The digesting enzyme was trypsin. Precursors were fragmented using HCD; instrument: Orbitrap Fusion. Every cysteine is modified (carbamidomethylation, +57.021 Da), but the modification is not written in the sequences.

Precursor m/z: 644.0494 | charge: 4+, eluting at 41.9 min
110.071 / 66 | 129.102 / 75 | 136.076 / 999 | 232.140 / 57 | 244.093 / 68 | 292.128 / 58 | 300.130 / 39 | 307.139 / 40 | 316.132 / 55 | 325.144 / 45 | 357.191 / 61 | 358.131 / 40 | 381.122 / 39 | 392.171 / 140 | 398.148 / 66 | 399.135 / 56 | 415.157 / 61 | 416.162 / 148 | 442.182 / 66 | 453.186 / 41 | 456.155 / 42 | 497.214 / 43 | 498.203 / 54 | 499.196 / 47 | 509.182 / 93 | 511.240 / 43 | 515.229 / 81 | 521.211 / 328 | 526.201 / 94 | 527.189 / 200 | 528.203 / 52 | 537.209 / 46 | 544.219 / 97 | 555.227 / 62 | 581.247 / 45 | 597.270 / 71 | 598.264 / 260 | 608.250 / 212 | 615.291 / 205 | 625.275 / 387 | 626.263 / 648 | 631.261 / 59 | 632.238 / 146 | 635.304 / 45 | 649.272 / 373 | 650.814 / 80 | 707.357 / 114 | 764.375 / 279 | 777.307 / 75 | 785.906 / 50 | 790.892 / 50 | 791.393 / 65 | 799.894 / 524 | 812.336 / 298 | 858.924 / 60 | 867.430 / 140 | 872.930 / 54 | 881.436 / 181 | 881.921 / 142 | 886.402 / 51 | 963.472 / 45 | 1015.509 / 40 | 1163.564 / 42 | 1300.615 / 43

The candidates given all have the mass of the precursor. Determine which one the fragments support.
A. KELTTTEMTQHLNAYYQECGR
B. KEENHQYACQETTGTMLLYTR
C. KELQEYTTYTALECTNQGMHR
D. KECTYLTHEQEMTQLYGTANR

KELTTTEMTQHLNAYYQECGR, candidate A.

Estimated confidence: high
Ion assignments: Imm-Y (136.076); b14^2 (799.894); y5 (649.272); y4 (521.211); y6 (812.336); b13^2 (764.375); b15^2 (881.436); y5-NH3 (632.238); y3 (392.171); b12^2 (707.357); b11^2 (650.814); Imm-H (110.071); b14-NH3^2 (791.393); y5-H2O (631.261); int YQ (292.128); y2 (232.140); y5-H2O^2 (316.132); b14-H2O^2 (790.892); y5^2 (325.144); b11 (1300.615); b10 (1163.564)